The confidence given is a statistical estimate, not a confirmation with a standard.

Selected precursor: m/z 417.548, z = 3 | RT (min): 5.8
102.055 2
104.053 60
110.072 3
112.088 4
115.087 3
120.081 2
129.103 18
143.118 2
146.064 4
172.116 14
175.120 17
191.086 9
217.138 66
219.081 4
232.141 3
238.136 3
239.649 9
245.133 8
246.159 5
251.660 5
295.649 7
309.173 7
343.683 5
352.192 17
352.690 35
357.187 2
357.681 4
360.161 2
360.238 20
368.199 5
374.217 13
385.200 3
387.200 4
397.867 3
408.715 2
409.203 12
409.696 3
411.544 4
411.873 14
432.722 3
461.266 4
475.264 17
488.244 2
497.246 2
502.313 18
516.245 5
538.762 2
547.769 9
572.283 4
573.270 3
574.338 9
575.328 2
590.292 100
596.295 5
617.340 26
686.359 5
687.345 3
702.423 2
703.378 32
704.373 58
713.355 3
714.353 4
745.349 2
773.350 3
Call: RTEEQEFRR
P(correct): 90%
Mods: none; Share of listed intensity explained: 13%; Backbone bonds with an ion: 6 of 8; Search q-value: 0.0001; Protein: Phenylalanine--tRNA ligase beta subunit (pheT, A0A8S0WEA0); Protein positions: 494-502; Protein's organism: Acididesulfobacillus acetoxydans; Stretches of unproven order: Q5-E6, F7-R8
Annotation:
102.055 2 Imm-E
104.053 60 ?
110.072 3 ?
112.088 4 Imm-R-NH3
115.087 3 ?
120.081 2 Imm-F
129.103 18 ?
143.118 2 ?
146.064 4 ?
172.116 14 ?
175.120 17 y1
191.086 9 ?
217.138 66 ?
219.081 4 ?
232.141 3 ?
238.136 3 ?
239.649 9 y3 2+
245.133 8 ?
246.159 5 ?
251.660 5 ?
295.649 7 ?
309.173 7 ?
343.683 5 ?
352.192 17 ?
352.690 35 ?
357.187 2 ?
357.681 4 ?
360.161 2 ?
360.238 20 ?
368.199 5 y5 2+
374.217 13 ?
385.200 3 ?
387.200 4 b3
397.867 3 ?
408.715 2 ?
409.203 12 ?
409.696 3 ?
411.544 4 p-H2O 3+
411.873 14 p-NH3 3+
432.722 3 y6 2+
461.266 4 y3-NH3
475.264 17 ?
488.244 2 y7-H2O 2+
497.246 2 y7 2+
502.313 18 ?
516.245 5 b4
538.762 2 b8 2+
547.769 9 y8 2+
572.283 4 ?
573.270 3 ?
574.338 9 ?
575.328 2 ?
590.292 100 ?
596.295 5 ?
617.340 26 ?
686.359 5 ?
687.345 3 ?
702.423 2 ?
703.378 32 ?
704.373 58 ?
713.355 3 ?
714.353 4 ?
745.349 2 a6
773.350 3 b6

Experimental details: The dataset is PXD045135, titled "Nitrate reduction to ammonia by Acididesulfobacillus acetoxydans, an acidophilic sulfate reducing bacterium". Sample: Acididesulfobacillus acetoxydans. Conditions of this sample: strain: DSM 29876; material: cells; medium: anoxic basal medium with glycerol and yeast extract; time: mid-exponential phase; treatment: sulfate as electron acceptor (20 mM sulfate). Protease: trypsin. How were the spectra acquired? On Orbitrap Exploris 480, using HCD.